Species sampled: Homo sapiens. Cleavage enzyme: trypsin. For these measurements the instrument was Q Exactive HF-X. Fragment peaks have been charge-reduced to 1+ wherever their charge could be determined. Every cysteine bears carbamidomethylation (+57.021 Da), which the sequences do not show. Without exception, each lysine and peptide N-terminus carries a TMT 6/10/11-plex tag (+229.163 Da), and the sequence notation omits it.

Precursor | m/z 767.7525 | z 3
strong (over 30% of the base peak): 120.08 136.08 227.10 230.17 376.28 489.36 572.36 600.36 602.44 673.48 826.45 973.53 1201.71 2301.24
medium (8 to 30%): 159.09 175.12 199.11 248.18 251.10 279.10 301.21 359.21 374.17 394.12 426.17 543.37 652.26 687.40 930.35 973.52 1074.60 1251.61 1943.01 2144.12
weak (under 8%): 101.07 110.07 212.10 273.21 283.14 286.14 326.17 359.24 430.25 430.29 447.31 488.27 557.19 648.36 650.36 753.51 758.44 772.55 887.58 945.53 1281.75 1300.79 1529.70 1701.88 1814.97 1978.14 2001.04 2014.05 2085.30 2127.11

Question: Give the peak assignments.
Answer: 376.28 y1 | 600.36 b4 | 489.36 y2 | 120.08 F immonium | 136.08 Y immonium | 230.17 tag ion | 2301.24 p | 826.45 b6 | 673.48 y4 | 602.44 y3 | 227.10 internal PE | 572.36 a4 | 279.10 internal YD | 973.52 b7 | 652.26 internal PEFYD | 251.10 internal YD-CO | 374.17 internal PEF | 1251.61 b9 | 199.11 internal PE-CO | 394.12 internal DYD | 359.21 b1 | 426.17 internal FYD | 772.55 y5 | 430.25 b2 | 1701.88 y12 | 286.14 internal DVA | 557.19 internal YDYD | 945.53 a7 | 887.58 y6 | 1529.70 b11 | 1814.97 y13

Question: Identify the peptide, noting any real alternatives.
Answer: EAGIPEFYDYDVALIK (0.99)